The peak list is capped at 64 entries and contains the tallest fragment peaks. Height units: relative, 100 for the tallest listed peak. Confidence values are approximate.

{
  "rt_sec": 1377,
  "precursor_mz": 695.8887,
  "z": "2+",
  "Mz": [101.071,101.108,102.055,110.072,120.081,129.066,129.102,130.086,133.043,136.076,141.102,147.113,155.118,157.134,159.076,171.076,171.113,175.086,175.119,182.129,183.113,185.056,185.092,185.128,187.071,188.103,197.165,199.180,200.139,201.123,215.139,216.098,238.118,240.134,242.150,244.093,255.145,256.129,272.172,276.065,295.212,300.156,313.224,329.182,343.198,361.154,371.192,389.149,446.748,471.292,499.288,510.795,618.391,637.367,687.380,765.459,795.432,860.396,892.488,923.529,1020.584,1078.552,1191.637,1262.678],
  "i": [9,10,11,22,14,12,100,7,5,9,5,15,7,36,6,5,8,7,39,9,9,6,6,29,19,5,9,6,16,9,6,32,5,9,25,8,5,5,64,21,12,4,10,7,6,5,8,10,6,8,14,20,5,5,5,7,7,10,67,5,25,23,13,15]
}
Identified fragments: y1 (175.119), y5 (637.367), y7 (795.432), y8 (892.488), y8^2 (446.748), y10 (1078.552), y11 (1191.637), y12 (1262.678), b2 (200.139), b3 (313.224), b5 (499.288), b2-H2O (182.129), b2-NH3 (183.113), b3-H2O (295.212), a1 (101.108), a5 (471.292), prec-NH3^2 (687.380), internal PSA-H2O (238.118), internal ALG (242.150), internal PSA (256.129), internal LGE (300.156), internal ALGE (371.192), imm. E (102.055), imm. F (120.081)
Candidate sequences:
1) KALGEPSAFTTLR: almost certain, 99%
PTMs: none; Molecular formula: C62H103N17O19; Error: +0.9 ppm; Explained intensity: 37%; Bond coverage: 7 of 12; Taxon: Aliivibrio salmonicida; Neutral mass: 1389.763 Da; Stretches of unproven order: G4-E5, S7-A8, F9-L12

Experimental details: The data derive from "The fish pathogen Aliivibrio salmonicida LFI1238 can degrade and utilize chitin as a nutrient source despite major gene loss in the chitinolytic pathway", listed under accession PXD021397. Sampled organism(s): Aliivibrio salmonicida LFI1238. The sample: strain: LFI1238; medium: minimal medium with 1% beta-chitin as sole carbon source; time: mid-exponential phase. Protease used: trypsin. These are HCD spectra acquired on Q Exactive.